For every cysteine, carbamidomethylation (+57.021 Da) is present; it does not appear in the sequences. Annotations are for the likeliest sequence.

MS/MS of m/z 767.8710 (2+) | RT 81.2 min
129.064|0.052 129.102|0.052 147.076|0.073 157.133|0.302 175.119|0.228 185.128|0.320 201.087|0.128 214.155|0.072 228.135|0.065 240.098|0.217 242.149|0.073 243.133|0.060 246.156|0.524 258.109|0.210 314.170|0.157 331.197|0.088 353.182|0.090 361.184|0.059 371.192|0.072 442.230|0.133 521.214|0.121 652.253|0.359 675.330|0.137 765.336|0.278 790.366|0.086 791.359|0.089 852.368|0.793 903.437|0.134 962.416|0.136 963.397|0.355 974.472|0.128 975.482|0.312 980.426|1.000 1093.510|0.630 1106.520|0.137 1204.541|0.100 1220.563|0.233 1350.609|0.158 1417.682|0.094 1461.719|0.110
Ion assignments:
980.426 y8
852.368 y7
1093.510 y9
246.156 y2
652.253 y5
963.397 y8-NH3
185.128 b2
157.133 a2
765.336 y6
175.119 y1
240.098 EQ-H2O internal
258.109 EQ internal
1350.609 y11
314.170 b3
962.416 y8-H2O
442.230 b4
521.214 y4
1204.541 y10-NH3
353.182 LEQ-H2O internal
242.149 QI internal
214.155 QI-CO internal
371.192 LEQ internal
243.133 LE internal
361.184 y3
Candidate: ALEQIQSIMCDAR - 99%
Modifications: only the fixed ones
Formula: C62H107N19O22S2
Calculated monoisotopic mass: 1533.7279 Da
Mass error: -0.3 ppm
Explained intensity: 77%
Backbone bonds with an ion: 11 of 12
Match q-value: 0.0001
Source protein: Uncharacterized protein (g.33526, A0A1B6EZ02)
Observed mass: 1533.727 Da
Order not fixed by the main ion series: A1-L2

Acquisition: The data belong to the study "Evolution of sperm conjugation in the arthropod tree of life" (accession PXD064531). The sample: organism: Cuerna striata; material: spermatostyles (pooled from several males); extract: SDS-PAGE gel slice, in-gel tryptic digest; fraction: gel slice 3. Peptides were produced with trypsin as the protease. Acquisition was done on Orbitrap Fusion Lumos.